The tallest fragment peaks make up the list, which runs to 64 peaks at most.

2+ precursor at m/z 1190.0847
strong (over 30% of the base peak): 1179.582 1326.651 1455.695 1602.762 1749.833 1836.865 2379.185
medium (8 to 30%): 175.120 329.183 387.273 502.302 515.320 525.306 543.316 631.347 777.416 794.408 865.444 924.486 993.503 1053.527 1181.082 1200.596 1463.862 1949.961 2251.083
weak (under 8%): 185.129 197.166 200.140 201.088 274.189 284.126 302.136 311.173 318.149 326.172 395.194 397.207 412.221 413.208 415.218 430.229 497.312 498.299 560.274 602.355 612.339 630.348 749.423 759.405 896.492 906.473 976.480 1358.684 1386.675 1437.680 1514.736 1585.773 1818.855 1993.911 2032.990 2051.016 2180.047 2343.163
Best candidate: KAETLSFFEFWQAYEDIVR
Probability correct: 99%
Chemical formula: C113H159N25O32 | Mass error: -1.4 ppm | Backbone bonds with an ion: 18 of 18 | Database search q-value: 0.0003 | From protein: Multifunctional 2-oxoglutarate metabolism enzyme (kgd, A0ABY3YYC2) | Position in protein: 280-298 | Residues the ladder does not order: none
Labelled peaks: 1836.865: y14, 1602.762: y12, 2379.185: prec, 1749.833: y13, 1179.582: y9, 1455.695: y11, 1326.651: y10, 865.444: y7, 993.503: y8, 387.273: y3, 543.316: b5, 794.408: y6, 175.120: y1, 329.183: b3, 777.416: b7, 2251.083: y18, 1053.527: b9, 1949.961: y15, 525.306: b5-H2O, 631.347: y5, 502.302: y4, 1181.082: prec-H2O++, 515.320: a5, 924.486: b8, 1200.596: b10, 430.229: b4, 311.173: b3-H2O, 759.405: b7-H2O, 412.221: b4-H2O, 976.480: y8-NH3, 612.339: b6-H2O, 2180.047: y17, 630.348: b6, 1386.675: b11, 1585.773: b13, 1818.855: y14-H2O, 200.140: b2, 1514.736: b12, 1437.680: y11-H2O, 749.423: a7, 302.136: AET internal, 906.473: b8-H2O, 274.189: y2, 413.208: b4-NH3, 415.218: AETL internal, 896.492: a8, 284.126: AET-H2O internal, 602.355: a6, 1358.684: a11, 2032.990: y16-H2O, 201.088: AE internal

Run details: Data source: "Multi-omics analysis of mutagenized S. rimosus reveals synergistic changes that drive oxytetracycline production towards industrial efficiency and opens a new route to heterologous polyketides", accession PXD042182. The biological source of the sample is Streptomyces rimosus subsp. rimosus. The sample: material: cells. Protein cleavage by trypsin. Which instrument? Q Exactive HF. Fragment peaks have been charge-reduced to 1+ wherever their charge could be determined.